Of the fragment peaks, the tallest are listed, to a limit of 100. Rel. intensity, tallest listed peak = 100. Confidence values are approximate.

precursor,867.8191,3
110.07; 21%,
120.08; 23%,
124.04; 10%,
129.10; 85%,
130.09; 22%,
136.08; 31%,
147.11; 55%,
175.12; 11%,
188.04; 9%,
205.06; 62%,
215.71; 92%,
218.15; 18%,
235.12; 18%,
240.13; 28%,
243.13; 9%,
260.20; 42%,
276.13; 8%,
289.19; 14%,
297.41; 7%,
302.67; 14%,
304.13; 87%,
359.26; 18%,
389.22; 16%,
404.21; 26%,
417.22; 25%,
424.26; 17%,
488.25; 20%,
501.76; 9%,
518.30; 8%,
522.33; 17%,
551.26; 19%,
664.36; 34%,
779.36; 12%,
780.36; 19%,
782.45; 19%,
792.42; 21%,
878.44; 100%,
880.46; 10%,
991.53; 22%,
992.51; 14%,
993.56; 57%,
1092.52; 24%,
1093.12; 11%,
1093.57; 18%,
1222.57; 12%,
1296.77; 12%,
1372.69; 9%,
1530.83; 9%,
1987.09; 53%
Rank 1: GM(ox)VLAKPGSITPHTKFEAVVYVLK
Certainty: highly likely
Mods: oxidation on M2 | Elemental formula: C121H197N29O32S | Intensity explained: 49% | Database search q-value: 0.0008 | From protein: Elongation factor Tu (LOC100830133, I1IB68) | Position in protein: 362-385 | Precursor neutral mass: 2600.435 Da | Order taken from the database: G1-M2, P7-H13, T14-V20
Peak annotations: b(3)+ (304.13), y(1)-H2O+ (129.10), b(2)+ (205.06), y(18)++ (993.56), y(1)+ (147.11), y(2)+ (260.20), Imm-Y (136.08), b(3)-CH4SO+ (240.13), b(4)+ (417.22), Imm-F (120.08), y(1)-NH3+ (130.09), Imm-H (110.07), b(5)+ (488.25), y(3)+ (359.26), b(5)-CH4SO+ (424.26), y(4)+ (522.33), y(11)+ (1296.77), y(20)++ (1093.12), a(3)+ (276.13)

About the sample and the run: The sample derives from Brachypodium distachyon. Sample details: material: leaf; health: healthy; extract: co-immunoprecipitation eluate, in-gel trypsin digest. Protease: trypsin. Instrument: Q Exactive HF. Processing: isotope clusters collapsed and converted to charge 1; other peaks left as measured.